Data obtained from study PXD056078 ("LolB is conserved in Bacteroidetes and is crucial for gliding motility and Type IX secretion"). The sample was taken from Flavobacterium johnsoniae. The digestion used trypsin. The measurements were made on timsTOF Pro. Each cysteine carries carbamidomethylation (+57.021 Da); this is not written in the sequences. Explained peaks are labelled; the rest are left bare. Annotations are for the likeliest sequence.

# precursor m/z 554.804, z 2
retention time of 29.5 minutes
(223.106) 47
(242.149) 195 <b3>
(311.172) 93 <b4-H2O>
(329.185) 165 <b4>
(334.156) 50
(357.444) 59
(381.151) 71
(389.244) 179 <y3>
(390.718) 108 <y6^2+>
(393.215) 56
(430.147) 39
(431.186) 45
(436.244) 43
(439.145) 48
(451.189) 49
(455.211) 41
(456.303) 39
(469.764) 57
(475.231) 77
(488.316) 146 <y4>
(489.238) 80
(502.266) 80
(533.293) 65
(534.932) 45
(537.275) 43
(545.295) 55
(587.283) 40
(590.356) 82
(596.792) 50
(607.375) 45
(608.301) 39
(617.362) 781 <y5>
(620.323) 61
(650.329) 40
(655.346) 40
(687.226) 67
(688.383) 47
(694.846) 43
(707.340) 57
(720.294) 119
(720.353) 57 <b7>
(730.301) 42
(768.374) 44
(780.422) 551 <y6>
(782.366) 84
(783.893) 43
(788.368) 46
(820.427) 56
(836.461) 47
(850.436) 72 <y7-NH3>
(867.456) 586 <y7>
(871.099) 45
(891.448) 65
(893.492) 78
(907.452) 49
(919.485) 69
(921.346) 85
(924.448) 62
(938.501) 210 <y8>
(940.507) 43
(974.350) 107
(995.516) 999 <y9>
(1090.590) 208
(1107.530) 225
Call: LGASYEVLTR (confidence 99%)
PTMs: none
Bond coverage: 7 of 9
Specificity: one end was not made by the enzyme
Order not fixed by the main ion series: L8-R10